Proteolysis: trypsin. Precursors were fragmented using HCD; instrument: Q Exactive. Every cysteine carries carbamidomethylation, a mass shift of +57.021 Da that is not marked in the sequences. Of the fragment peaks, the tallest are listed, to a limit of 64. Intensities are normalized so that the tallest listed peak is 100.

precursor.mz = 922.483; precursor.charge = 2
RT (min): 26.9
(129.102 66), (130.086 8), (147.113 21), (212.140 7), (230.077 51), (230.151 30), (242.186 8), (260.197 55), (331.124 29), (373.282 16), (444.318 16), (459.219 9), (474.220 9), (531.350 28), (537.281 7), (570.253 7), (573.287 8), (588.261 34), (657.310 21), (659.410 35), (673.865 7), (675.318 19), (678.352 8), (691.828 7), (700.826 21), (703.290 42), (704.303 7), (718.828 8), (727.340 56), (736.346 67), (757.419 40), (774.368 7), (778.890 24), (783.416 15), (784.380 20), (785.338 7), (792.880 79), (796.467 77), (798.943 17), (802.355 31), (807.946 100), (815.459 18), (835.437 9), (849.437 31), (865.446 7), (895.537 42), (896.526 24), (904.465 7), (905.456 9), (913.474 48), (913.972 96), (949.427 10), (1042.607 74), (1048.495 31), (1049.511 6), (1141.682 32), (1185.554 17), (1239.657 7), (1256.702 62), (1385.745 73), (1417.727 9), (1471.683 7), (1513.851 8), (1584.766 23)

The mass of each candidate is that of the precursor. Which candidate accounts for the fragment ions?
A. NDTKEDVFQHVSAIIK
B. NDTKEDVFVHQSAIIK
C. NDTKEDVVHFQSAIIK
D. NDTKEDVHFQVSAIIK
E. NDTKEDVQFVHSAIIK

Select B (NDTKEDVFVHQSAIIK). Compare the matched b and y ions: 28 for A, 31 for B, 28 for C, 26 for D and 26 for E.

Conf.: 99%
Peak labels: [(129.10, "y1-H2O"), (130.09, "y1-NH3"), (147.11, "y1"), (212.14, "int TK-H2O"), (230.08, "b2"), (230.15, "int TK"), (242.19, "y2-H2O"), (260.20, "y2"), (331.12, "b3"), (373.28, "y3"), (444.32, "y4"), (459.22, "b4"), (474.22, "int DTKE"), (531.35, "y5"), (570.25, "b5-H2O"), (588.26, "b5"), (657.31, "b11++"), (659.41, "y6"), (700.83, "b12++"), (703.29, "b6"), (727.34, "b13-H2O++"), (736.35, "b13++"), (757.42, "y13++"), (774.37, "a7"), (784.38, "b14-NH3++"), (785.34, "b7-NH3"), (792.88, "b14++"), (796.47, "y7"), (798.94, "y14-H2O++"), (802.36, "b7"), (807.95, "y14++"), (849.44, "b15++"), (895.54, "y8"), (913.47, "parent-H2O++"), (913.97, "parent-NH3++"), (949.43, "b8"), (1042.61, "y9"), (1048.50, "b9"), (1141.68, "y10"), (1185.55, "b10"), (1256.70, "y11"), (1385.75, "y12"), (1471.68, "b13"), (1513.85, "y13"), (1584.77, "b14")]